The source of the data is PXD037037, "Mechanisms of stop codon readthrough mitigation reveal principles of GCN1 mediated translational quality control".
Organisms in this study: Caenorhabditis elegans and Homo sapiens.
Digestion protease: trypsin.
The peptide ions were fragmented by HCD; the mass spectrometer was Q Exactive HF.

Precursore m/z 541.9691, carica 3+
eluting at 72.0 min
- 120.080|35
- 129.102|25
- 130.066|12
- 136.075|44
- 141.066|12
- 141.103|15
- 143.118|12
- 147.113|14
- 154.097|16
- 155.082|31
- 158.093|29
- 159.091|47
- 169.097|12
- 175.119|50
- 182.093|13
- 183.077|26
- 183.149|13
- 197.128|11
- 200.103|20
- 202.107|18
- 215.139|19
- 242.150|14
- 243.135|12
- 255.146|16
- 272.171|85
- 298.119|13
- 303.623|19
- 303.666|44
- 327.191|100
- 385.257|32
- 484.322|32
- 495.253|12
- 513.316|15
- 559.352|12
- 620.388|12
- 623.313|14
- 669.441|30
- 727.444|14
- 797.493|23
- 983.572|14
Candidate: QAELAQWQK[Carbamidomethyl]VLPR, high
Modifications: carbamidomethylation on K9
Formula: C73H118N22O20
Mass error: -2.3 ppm
Matched intensity: 48%
Cleavages seen: 8 of 12
Source protein: Cytochrome c oxidase assembly factor 3 homolog, mitochondrial (COA3, Q9Y2R0)
Position in protein: 40-52
Ions assigned: 158.093 = y1-NH3 | 159.091 = W immonium | 175.119 = y1 | 182.093 = b2-H2O | 183.077 = b2-NH3 | 200.103 = b2 | 215.139 = internal-EL-CO | 243.135 = internal-EL | 255.146 = y2-NH3 | 272.171 = y2 | 385.257 = y3 | 484.322 = y4 | 495.253 = b5-H2O | 623.313 = b6-H2O | 669.441 = y5 | 797.493 = y6 | 983.572 = y7